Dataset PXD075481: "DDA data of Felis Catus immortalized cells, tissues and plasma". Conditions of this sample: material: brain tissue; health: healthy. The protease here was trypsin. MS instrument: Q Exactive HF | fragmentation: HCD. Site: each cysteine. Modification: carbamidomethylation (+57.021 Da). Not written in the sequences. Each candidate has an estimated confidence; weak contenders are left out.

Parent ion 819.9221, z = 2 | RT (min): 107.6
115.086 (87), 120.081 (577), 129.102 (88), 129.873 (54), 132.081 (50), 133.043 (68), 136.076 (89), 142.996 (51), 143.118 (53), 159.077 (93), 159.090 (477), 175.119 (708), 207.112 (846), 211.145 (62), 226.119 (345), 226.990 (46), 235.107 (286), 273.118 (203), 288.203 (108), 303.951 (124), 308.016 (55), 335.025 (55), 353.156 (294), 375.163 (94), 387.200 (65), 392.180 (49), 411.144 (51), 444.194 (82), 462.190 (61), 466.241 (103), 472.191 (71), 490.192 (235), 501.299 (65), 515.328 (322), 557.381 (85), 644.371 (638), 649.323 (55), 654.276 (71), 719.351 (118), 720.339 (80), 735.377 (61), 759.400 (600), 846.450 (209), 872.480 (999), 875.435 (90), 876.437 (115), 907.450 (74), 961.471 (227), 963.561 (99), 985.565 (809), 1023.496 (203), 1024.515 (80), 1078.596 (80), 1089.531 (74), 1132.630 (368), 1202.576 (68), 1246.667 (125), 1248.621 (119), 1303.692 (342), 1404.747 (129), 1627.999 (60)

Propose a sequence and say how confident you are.
SFTGNFIIDENILR, very high

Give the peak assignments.
y7 = 872.48 | a2 = 207.11 | y8 = 985.57 | y1 = 175.12 | y5 = 644.37 | y6 = 759.40 | immonium F = 120.08 | y9 = 1132.63 | y11 = 1303.69 | y4 = 515.33 | b2 = 235.11 | b5-NH3 = 490.19 | internal-TGN = 273.12 | y12 = 1404.75 | y10 = 1246.67 | y2 = 288.20 | b4-H2O = 375.16 | internal-TG = 159.08